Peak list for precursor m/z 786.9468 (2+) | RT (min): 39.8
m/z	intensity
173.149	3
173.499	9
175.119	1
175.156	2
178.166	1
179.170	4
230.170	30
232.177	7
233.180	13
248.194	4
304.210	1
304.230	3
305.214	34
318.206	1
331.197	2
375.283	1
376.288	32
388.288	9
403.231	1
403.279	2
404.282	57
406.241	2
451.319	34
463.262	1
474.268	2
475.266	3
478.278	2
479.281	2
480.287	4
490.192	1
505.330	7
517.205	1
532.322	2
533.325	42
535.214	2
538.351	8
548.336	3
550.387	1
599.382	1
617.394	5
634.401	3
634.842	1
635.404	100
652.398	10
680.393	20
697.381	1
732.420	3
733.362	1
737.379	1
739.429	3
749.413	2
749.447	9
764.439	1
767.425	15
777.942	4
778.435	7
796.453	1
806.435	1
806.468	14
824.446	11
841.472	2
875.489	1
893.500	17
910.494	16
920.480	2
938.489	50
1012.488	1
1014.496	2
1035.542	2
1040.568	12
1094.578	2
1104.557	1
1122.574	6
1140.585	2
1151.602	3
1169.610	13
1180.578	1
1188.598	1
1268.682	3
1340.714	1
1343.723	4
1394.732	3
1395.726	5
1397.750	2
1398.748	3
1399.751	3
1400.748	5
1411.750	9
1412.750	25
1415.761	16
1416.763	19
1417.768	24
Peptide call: (tmtpro)-VEFSGNPSK(tmtpro)
Estimated probability: 0.99
Close rivals: none close
Formula: C58[13C]14H115N13[15N]4O21 | Precursor error: -0.9 ppm | Explained intensity: 67% | Backbone bonds with an ion: 8 of 8 | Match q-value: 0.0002 | Taxon: Rattus norvegicus | Neutral mass: 1571.879 Da | Residues whose order the peaks leave open: none
Annotated peaks: 451.32: y1 | 538.35: y2 | 635.40: y3 | 749.45: y4 | 806.47: y5 | 893.50: y6 | 1040.57: y7 | 1169.61: y8 | 404.28: b1 | 533.33: b2 | 680.39: b3 | 767.43: b4 | 824.45: b5 | 938.49: b6 | 1035.54: b7 | 1122.57: b8 | 617.39: y3-H2O | 732.42: y4-NH3 | 875.49: y6-H2O | 1151.60: y8-H2O | 749.41: b4-H2O | 806.44: b5-H2O | 920.48: b6-H2O | 1104.56: b8-H2O | 376.29: a1 | 505.33: a2 | 652.40: a3 | 739.43: a4 | 796.45: a5 | 910.49: a6 | 1094.58: a8 | 777.94: precursor-H2O++ | 778.44: precursor-NH3++ | 305.21: intact tag

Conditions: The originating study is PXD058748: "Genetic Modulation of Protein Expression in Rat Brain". The specimen is from Rattus norvegicus. Conditions of this sample: material: whole brain. Proteins were cut into peptides with trypsin. Instrument: Orbitrap Fusion; fragmentation: HCD.